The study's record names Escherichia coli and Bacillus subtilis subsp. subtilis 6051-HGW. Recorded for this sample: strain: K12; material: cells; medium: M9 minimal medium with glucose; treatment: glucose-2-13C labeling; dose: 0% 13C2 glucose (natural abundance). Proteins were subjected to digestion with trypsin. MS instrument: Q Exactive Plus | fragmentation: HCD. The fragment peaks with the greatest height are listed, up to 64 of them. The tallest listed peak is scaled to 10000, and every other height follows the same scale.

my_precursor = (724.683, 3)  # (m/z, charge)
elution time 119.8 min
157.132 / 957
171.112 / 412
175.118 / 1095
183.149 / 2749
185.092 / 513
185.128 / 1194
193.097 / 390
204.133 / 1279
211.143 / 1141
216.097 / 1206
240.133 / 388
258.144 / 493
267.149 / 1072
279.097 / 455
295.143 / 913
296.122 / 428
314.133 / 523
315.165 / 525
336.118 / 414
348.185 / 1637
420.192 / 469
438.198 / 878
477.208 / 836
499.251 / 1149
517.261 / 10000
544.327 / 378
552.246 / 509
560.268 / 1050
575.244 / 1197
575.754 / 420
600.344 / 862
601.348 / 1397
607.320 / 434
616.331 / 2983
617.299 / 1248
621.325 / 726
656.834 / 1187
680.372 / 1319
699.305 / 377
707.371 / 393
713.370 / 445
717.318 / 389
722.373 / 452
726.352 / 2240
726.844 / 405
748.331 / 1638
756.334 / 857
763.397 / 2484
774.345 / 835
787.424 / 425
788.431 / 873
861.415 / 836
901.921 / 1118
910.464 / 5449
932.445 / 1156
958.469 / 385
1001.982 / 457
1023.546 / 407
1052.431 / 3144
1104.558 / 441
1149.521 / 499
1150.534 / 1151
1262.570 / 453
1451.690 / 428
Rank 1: EPAGTGGFGYDPIFFVPSEGK [0.90]
PTMs: none
Molecular formula: C102H142N22O31
Calculated monoisotopic mass: 2171.0211 Da
Cleavages seen: 9 of 20
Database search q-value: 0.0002
Protein: dITP/XTP pyrophosphatase (rdgB, Q8XCU5)
Species: Escherichia coli
Ions assigned: y2 = 204.133, y5 = 517.261, y6 = 616.331, y7 = 763.397, y8 = 910.464, y9 = 1023.546, b8 = 717.318, b9 = 774.345, b11 = 1052.431, b13 = 1262.570, y3-H2O = 315.165, y5-H2O = 499.251, b5-H2O = 438.198, b7-H2O = 552.246, b8-H2O = 699.305, b9-H2O = 756.334, internal PI-CO = 183.149, internal PS = 185.092, internal PI = 211.143, internal GTG = 216.097, internal FF-CO = 267.149, internal YD = 279.097, internal FF = 295.143, internal PSE-H2O = 296.122, internal PSE = 314.133, internal GYD = 336.118